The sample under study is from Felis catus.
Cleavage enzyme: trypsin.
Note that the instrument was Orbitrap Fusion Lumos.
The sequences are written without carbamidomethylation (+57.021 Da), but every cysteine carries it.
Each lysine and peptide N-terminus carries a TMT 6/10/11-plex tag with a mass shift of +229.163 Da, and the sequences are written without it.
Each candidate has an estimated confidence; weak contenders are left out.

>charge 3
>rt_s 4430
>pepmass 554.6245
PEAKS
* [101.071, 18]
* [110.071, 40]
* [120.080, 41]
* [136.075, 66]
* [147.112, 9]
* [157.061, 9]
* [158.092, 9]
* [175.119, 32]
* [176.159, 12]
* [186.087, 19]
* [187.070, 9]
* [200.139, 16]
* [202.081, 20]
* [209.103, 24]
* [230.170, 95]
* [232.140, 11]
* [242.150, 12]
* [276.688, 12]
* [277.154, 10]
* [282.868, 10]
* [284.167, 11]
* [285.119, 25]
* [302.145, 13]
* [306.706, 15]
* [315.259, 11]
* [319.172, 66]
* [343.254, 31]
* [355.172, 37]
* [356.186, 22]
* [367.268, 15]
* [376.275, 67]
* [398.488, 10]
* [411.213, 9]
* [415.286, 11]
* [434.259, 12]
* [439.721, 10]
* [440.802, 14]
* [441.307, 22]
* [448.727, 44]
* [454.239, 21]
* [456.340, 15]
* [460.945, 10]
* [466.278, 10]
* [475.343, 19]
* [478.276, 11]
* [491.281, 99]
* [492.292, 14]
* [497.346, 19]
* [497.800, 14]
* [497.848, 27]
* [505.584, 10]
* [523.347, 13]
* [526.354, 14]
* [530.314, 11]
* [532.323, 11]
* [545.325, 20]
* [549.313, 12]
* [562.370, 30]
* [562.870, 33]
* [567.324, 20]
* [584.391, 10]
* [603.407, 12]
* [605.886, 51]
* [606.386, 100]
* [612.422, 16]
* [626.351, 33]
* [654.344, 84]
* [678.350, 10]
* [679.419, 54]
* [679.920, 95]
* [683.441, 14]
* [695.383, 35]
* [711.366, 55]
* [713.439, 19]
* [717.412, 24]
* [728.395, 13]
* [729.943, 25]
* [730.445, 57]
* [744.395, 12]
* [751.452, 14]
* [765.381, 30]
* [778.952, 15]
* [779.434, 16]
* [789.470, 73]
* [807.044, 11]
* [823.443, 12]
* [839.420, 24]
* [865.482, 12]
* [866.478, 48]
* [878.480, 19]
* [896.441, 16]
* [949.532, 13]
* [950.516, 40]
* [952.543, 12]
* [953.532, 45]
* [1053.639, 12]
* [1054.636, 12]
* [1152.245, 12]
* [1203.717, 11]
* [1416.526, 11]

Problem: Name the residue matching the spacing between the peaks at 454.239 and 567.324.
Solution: Measured gap 113.085 versus residue mass 113.084: a match to leucine or isoleucine (L/I).

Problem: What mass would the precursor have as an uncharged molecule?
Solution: 1660.852 Da, the result of (m/z minus 1.00728) times 3.

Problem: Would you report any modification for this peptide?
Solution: No, nothing to report.

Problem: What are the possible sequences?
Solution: GFGYGQGAGALVHAQ
How sure: 99%

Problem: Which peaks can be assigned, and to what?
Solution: 101.07 -> immonium Q, 110.07 -> immonium H, 120.08 -> immonium F, 136.08 -> immonium Y, 186.09 -> int. GAG, 230.17 -> intact tag, 242.15 -> int. GAL, 284.17 -> y5^2, 355.17 -> y3, 434.26 -> b2, 454.24 -> y4, 491.28 -> b3, 567.32 -> y5, 626.35 -> a4, 654.34 -> b4, 678.35 -> y7-NH3, 695.38 -> y7, 711.37 -> b5, 823.44 -> y9, 839.42 -> b6, 896.44 -> b7

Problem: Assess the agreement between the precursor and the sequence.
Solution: The calculated m/z comes out at 554.6248, for an error of -0.5 ppm.

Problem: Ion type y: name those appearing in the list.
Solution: y3, y4, y5, y7 and y9.